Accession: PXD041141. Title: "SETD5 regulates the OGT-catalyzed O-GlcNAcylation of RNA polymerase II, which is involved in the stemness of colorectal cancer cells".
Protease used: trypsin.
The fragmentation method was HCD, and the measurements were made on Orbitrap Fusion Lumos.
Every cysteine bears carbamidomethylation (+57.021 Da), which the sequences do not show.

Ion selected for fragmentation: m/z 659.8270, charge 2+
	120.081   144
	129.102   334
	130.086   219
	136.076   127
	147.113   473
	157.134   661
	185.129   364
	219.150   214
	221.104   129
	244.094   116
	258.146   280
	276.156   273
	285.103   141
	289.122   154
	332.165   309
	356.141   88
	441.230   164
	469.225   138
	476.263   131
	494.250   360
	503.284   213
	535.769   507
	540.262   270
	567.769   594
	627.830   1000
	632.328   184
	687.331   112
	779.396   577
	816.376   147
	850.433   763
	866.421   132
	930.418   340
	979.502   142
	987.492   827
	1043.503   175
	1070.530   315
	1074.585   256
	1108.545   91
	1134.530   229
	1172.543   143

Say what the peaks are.
immonium F (120.081), y(1)-H2O (129.102), y(1)-NH3 (130.086), y(1) (147.113), a(2) (157.134), b(2) (185.129), int(EN) (244.094), y(2)-H2O (258.146), y(2) (276.156), int(M[Oxidation]H) (285.103), b(3) (332.165), int(M[Oxidation]HA) (356.141), a(4) (441.230), b(4) (469.225), b(5)-CH4SO (476.263), y(8)++ (494.250), y(4) (503.284), y(9)-CH4SO++ (535.769), b(5) (540.262), y(9)++ (567.769), precursor-CH4SO++ (627.830), y(5) (632.328), b(6) (687.331), y(6) (779.396), b(7) (816.376), y(7) (850.433), b(8)-CH4SO (866.421), b(8) (930.418), b(9)-CH4SO (979.502), y(8) (987.492), b(9) (1043.503), y(9)-CH4SO (1070.530), b(10)-CH4SO (1108.545), y(9) (1134.530), b(10) (1172.543)

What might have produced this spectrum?
AIM[Oxidation]HAFENLEK
Certainty: high, 99%

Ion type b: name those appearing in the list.
b2, b3, b4, b5, b6, b7, b8, b9 and b10.

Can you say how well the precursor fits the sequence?
Theory gives m/z 659.8266; the error is then +0.5 ppm.

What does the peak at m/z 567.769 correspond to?
At m/z 567.769 the ion is y(9)++, which denotes the last 9 residues (MHAFENLEK), charge 2+.